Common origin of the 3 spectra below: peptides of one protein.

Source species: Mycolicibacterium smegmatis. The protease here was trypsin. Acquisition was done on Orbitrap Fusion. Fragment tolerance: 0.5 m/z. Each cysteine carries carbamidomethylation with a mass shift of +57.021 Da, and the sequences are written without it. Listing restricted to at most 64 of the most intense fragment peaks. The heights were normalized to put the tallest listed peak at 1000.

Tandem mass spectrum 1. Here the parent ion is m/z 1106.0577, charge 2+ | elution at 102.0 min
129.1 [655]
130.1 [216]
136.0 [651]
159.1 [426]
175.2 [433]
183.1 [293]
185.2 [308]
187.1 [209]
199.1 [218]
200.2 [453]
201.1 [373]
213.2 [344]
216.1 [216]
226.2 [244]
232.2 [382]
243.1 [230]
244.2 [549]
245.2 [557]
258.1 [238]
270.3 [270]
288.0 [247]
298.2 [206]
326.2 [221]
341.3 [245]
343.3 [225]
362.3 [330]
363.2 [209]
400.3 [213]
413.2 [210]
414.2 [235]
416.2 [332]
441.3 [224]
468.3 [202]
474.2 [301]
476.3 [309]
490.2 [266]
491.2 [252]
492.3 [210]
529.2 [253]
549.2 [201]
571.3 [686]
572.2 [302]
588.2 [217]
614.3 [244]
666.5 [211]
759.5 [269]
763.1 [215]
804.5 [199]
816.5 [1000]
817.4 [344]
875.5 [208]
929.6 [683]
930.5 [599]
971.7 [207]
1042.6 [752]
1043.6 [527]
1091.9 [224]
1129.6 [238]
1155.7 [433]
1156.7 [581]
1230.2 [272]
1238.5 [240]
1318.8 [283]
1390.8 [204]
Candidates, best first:
  WGYTGEQAYLILGTSPIEGR (confidence 99%)
Peak identities: {"136.0": "immonium Y", "175.2": "y1", "216.1": "a2", "226.2": "b2-H2O", "232.2": "y2", "244.2": "b2", "343.3": "y3-H2O", "474.2": "y4", "490.2": "b4-H2O", "571.3": "y5", "572.2": "y5 iso1", "759.5": "y7 or y14++", "804.5": "b7-H2O", "816.5": "y8", "817.4": "y8 iso1", "875.5": "b8-H2O", "929.6": "y9", "1042.6": "y10", "1043.6": "y10 iso1", "1155.7": "y11", "1318.8": "y12"}

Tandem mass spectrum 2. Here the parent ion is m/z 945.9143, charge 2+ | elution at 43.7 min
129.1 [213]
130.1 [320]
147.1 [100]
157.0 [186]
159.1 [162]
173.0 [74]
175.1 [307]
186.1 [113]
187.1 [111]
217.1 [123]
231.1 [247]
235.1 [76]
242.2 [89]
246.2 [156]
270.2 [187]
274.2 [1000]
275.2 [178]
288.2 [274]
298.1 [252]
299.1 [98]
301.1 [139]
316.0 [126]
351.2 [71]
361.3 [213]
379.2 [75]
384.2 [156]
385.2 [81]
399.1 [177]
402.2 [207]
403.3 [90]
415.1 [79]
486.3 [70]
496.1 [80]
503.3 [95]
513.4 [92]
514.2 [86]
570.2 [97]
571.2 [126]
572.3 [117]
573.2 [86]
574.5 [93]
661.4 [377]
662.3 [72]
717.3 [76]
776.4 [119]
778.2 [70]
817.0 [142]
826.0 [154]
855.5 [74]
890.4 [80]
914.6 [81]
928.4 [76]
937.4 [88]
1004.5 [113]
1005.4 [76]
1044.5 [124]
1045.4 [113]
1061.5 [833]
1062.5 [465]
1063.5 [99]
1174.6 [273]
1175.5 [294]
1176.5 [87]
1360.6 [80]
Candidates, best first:
  EWTDGQIGNNDSANDVR (confidence 99%)
Peak identities: {"159.1": "immonium W", "175.1": "y1", "274.2": "y2", "288.2": "a2", "298.1": "b2-H2O", "316.0": "b2", "399.1": "b3-H2O", "486.3": "y4-NH3", "503.3": "y4", "571.2": "b5-H2O", "661.4": "y6", "662.3": "y6 iso1", "717.3": "b6", "776.4": "y7", "890.4": "y8", "1004.5": "y9", "1005.4": "y9 iso1", "1044.5": "y10-NH3", "1061.5": "y10", "1062.5": "y10 iso1", "1174.6": "y11", "1360.6": "a13"}

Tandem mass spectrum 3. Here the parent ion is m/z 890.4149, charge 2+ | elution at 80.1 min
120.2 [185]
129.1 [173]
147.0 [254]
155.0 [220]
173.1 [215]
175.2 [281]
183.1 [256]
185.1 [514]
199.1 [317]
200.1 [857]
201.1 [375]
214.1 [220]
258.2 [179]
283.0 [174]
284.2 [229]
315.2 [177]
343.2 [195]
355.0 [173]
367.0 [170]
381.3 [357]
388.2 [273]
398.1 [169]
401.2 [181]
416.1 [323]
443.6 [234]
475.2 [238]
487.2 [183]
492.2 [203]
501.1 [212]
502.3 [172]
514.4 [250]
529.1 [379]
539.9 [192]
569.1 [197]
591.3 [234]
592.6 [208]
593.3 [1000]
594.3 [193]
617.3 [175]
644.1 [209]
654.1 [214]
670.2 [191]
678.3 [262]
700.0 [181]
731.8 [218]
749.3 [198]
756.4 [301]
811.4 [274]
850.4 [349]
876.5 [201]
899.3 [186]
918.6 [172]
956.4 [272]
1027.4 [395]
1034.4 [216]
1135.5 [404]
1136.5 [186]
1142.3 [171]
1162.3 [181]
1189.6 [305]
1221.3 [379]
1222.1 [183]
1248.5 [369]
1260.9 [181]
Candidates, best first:
  VNGGGFLTDYYPDAYK (confidence 99%)
Peak identities: {"120.2": "immonium F", "129.1": "y1-H2O", "147.0": "y1", "214.1": "b2", "381.3": "y3", "593.3": "y5", "594.3": "y5 iso1", "617.3": "a7", "756.4": "y6", "1034.4": "y8", "1135.5": "y9", "1136.5": "y9 iso1", "1248.5": "y10"}

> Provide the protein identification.
Formamidase (MSMEI_5190, I7GF71).

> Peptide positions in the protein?
EWTDGQIGNNDSANDVR (47-63), VNGGGFLTDYYPDAYK (119-134), WGYTGEQAYLILGTSPIEGR (352-371).

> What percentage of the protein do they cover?
The peptides cover 53 of the 415 residues, i.e. 13%.